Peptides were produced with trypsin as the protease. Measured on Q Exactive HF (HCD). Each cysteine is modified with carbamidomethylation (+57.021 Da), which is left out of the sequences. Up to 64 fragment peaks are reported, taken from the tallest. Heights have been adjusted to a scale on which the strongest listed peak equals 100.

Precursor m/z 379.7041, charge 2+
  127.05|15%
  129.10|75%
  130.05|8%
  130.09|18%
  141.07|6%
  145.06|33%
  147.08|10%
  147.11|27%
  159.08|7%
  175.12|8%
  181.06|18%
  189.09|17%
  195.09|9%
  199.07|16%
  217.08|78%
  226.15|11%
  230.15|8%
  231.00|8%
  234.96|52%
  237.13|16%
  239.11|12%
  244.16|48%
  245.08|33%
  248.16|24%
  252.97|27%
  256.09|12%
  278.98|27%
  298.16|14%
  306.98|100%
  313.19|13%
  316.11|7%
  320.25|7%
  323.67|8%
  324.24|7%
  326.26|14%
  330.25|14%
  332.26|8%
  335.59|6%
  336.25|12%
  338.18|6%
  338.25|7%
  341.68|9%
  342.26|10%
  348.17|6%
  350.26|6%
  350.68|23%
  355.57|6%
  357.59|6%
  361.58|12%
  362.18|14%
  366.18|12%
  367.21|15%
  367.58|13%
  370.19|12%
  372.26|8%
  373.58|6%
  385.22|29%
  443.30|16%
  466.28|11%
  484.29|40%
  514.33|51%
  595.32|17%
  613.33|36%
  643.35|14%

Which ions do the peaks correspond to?
y1-18 at 129.10, y1-17 at 130.09, y1 at 147.11, a2 at 217.08, y2-18 at 226.15, y2 at 244.16, b2 at 245.08, y6-18^2 at 313.19, b3 at 316.11, y3 at 372.26, y4 at 443.30, y5 at 514.33

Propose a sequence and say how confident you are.
  DEAAKPK (probable)